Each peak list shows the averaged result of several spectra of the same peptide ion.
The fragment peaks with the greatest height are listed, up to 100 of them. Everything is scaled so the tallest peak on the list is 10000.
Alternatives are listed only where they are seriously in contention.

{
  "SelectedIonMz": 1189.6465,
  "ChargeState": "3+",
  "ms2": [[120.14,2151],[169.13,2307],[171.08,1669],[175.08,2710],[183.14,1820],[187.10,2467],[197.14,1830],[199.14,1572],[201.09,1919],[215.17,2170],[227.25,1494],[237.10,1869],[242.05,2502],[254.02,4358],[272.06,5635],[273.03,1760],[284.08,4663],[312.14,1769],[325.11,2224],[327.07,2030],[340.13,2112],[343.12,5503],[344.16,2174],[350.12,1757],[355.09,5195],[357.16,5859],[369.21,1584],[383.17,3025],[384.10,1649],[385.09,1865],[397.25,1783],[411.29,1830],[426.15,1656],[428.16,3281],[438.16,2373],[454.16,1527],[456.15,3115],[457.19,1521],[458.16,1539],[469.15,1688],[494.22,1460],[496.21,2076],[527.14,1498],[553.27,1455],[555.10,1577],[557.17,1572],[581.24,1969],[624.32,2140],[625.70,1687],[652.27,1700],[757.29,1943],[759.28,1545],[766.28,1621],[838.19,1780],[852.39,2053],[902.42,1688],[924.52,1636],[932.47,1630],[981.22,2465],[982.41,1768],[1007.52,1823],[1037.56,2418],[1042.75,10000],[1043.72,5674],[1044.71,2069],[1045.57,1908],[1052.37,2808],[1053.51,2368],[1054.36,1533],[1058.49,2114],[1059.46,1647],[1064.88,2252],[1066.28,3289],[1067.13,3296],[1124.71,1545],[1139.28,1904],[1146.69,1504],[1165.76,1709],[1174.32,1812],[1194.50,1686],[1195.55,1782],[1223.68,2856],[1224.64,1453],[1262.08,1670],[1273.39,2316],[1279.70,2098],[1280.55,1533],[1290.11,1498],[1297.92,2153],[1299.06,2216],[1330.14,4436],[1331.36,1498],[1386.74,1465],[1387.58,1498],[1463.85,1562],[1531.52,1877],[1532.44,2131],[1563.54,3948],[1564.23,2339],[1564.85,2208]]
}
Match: LTGLAPADAILVASSILHMLN[+0.9840]LAN[+0.9840]LAEEVQIAHR, 0.45; alternatively LTGLAPADAILVASSILHMLN[+0.9840]LANLAEEVQ[+0.9840]IAHR, 0.40; alternatively something unlisted, 0.15
These differ only in where the modification sits.
Protein: Phosphoenolpyruvate carboxylase 1 (PEP1, P04711)
Location: 87-120
Fragment annotation (best match): 175.08 is y1, 187.10 is a2, 215.17 is b2, 254.02 is b3-H2O, 272.06 is b3, 312.14 is y2, 357.16 is a4, 383.17 is y3, 385.09 is b4, 438.16 is b5-H2O, 456.15 is b5, 496.21 is y4, 553.27 is b6, 624.32 is y5 or b7, 852.39 is y7, 981.22 is y17²⁺ or y8, 1037.56 is y18²⁺, 1052.37 is y9, 1053.51 is y9+i

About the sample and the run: Organism(s): Zea mays. Fragmentation technique: HCD. MS2 resolution: low (0.5 m/z tolerance).